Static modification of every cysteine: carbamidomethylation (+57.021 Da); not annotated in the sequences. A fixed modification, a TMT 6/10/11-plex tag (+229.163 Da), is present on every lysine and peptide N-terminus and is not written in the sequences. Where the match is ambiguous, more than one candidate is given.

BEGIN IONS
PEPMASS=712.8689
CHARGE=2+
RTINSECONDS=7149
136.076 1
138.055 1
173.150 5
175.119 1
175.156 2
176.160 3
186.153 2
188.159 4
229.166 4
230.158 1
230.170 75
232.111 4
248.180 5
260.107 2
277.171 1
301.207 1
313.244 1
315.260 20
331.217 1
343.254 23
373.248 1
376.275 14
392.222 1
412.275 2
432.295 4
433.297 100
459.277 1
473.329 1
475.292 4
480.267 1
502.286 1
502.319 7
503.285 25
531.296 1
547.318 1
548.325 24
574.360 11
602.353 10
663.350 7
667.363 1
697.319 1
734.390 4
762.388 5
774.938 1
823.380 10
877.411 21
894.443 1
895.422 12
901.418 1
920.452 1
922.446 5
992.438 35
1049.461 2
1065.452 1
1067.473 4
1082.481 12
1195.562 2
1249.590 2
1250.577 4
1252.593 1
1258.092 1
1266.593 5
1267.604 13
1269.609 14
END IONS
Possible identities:
1. ICVCDN(+0.98)GK	99%
PTMs: deamidation on N6
Formula: C53[13C]8H103N13[15N]2O19S2
Calculated mass: 1423.7205 Da
Explained intensity: 77%
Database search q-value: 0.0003
From protein: Collagen alpha-1(I) chain (COL1A1, P02452)
Protein positions: 60-67
Organism: Homo sapiens
Neutral mass: 1423.723 Da
Fragment assignments:
376.28: y1
433.30: y2
548.33: y3
663.35: y4
823.38: y5
922.45: y6
1082.48: y7
343.25: b1
503.29: b2
602.35: b3
762.39: b4
877.41: b5
992.44: b6
1049.46: b7
531.30: y3-NH3
1065.45: y7-NH3
315.26: a1
475.29: a2
574.36: a3
734.39: a4
232.11: int CV-CO
260.11: int CV
230.17: intact tag

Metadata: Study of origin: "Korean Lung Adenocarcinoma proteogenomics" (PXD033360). The sample derives from Homo sapiens. Conditions of this sample: material: lung tissue; clinical group: never-smoker lung adenocarcinoma without EGFR or ALK alteration; extract: tryptic peptides, high-pH reversed-phase fraction, global proteome; fraction: 16. The proteins underwent trypsin digestion. Fragment spectra were generated by HCD and measured on Q Exactive.